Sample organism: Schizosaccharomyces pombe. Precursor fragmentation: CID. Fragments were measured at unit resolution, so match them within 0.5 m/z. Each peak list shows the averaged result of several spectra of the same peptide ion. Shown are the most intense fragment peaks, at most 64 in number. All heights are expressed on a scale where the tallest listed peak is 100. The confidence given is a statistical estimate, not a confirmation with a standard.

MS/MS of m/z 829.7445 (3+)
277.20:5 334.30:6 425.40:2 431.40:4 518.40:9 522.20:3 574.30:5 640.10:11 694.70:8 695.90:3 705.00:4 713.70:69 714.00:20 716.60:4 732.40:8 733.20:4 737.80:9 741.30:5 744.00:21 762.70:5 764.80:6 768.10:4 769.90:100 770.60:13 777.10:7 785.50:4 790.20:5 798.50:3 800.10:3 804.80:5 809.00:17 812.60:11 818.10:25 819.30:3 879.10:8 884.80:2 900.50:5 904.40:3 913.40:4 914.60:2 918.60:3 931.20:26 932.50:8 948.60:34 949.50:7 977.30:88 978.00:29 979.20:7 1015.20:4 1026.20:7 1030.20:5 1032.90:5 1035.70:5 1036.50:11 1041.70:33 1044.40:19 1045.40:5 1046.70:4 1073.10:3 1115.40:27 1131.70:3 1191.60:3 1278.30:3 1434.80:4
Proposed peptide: EEFEGPFIIFNEPDEVGLLHR (confident)
Formula: C115H167N27O35 | Intensity explained: 57% | Backbone bonds with an ion: 9 of 20 | Protein match: DNA polymerase epsilon catalytic subunit A (pol2, P87154) | Residues: 327-347 | Species: Schizosaccharomyces pombe | Order not shown by the fragments: P6-I8, N11-E12, P13-L18, L19-R21
Peak labels: y13²⁺ = 769.90, y17²⁺ = 977.30, y12²⁺ = 713.70, y16²⁺ = 948.60, y18²⁺ = 1041.70, y19²⁺ = 1115.40, y19³⁺ = 744.00, b9-H2O = 1044.40, y11²⁺ = 640.10, y9²⁺ = 518.40, y19-H2O³⁺ = 737.80, y18³⁺ or y6 = 694.70, y9 = 1035.70, b9-H2O 13C = 1045.40, b10-H2O = 1191.60, y3 = 425.40